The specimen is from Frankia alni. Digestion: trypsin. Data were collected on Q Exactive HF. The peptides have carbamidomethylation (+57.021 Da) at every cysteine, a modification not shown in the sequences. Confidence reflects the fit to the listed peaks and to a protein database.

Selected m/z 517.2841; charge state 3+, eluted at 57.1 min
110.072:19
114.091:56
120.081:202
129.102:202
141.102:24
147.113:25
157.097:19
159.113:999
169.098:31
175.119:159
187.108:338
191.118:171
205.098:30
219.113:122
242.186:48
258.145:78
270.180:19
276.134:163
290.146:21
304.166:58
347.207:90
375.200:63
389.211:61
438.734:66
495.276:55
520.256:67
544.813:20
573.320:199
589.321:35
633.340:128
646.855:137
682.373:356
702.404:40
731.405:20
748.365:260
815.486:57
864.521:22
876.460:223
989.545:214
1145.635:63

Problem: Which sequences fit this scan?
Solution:
* SVAFGVLKDLMVDR (very high, 99%)

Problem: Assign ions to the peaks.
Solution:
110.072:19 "?"
114.091:56 "?"
120.081:202 "Imm-F"
129.102:202 "int. GV-CO"
141.102:24 "?"
147.113:25 "?"
157.097:19 "int. GV"
159.113:999 "a2"
169.098:31 "b2-H2O"
175.119:159 "y1"
187.108:338 "b2"
191.118:171 "int. AF-CO"
205.098:30 "int. FG"
219.113:122 "int. AF"
242.186:48 "int. LK"
258.145:78 "b3"
270.180:19 "int. GVL"
276.134:163 "int. AFG"
290.146:21 "y2"
304.166:58 "int. FGV"
347.207:90 "?"
375.200:63 "int. VAFG"
389.211:61 "y3"
438.734:66 "y7^2"
495.276:55 "y8^2"
520.256:67 "y4"
544.813:20 "y9^2"
573.320:199 "y10^2"
589.321:35 "?"
633.340:128 "y5"
646.855:137 "y11^2"
682.373:356 "y12^2"
702.404:40 "?"
731.405:20 "?"
748.365:260 "y6"
815.486:57 "?"
864.521:22 "?"
876.460:223 "y7"
989.545:214 "y8"
1145.635:63 "y10"

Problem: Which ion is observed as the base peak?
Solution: The ion a2 gives the peak at m/z 159.113; it corresponds to the first 2 residues (SV), charge 1+, minus CO.

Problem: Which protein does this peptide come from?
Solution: Succinate dehydrogenase iron-sulfur protein (sdhB, Q0RE26), residues 104 to 117.